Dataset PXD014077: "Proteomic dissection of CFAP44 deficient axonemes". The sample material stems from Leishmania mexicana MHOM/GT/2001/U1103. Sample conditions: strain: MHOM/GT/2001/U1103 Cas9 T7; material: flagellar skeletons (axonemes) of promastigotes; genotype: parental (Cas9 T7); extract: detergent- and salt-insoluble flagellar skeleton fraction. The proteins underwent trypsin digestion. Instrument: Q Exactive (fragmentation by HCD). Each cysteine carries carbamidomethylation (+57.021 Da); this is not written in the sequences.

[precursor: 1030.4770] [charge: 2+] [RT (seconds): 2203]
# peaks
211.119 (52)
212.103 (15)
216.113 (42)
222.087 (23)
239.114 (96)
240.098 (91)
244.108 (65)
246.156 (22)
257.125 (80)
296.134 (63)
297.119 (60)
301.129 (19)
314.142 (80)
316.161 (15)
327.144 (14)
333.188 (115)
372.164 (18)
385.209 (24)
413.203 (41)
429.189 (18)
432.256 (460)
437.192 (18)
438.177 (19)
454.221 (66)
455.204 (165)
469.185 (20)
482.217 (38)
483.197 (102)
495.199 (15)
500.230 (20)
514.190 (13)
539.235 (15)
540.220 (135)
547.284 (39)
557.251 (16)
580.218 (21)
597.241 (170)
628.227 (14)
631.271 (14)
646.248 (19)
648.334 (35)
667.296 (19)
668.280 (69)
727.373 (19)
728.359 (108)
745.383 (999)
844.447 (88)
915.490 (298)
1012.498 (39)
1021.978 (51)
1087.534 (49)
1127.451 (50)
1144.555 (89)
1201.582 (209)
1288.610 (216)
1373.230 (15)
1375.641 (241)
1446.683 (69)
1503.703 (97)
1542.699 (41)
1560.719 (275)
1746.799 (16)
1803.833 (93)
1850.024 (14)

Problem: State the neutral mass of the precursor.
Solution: Taking the proton mass 1.00728 off the m/z and then multiplying by 2 gives 2058.939 Da.

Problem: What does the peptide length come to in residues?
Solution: The peptide has 22 residues.

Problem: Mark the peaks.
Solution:
y2 246.156
y3 333.188
y4 432.256
y5 547.284
y6 648.334
y7 745.383
y8 844.447
y9 915.490
y11 1087.534
y12 1144.555
y13 1201.582
y14 1288.610
y15 1375.641
y16 1446.683
y17 1503.703
y18 1560.719
y19 1746.799
y20 1803.833
b2 257.125
b3 314.142
b4 500.230
b5 557.251
y3-NH3 316.161
y7-H2O 727.373
y7-NH3 728.359
y10-H2O 1012.498
y18-H2O 1542.699
b2-H2O 239.114
b2-NH3 240.098
b3-H2O 296.134
b3-NH3 297.119
b4-H2O 482.217
b4-NH3 483.197
b5-H2O 539.235
b5-NH3 540.220
b6-NH3 597.241
b7-H2O 667.296
b7-NH3 668.280
b13-H2O 1127.451
GW-CO internal 216.113
GW internal 244.108
GWG internal 301.129
QGW internal 372.164
VPTD internal 413.203
QGWG internal 429.189

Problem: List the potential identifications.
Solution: QQGWGGASSGGGDAVPTDVSAR, probability 99%

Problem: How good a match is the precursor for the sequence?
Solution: The deviation from the calculated m/z of 1030.4750 is +1.9 ppm.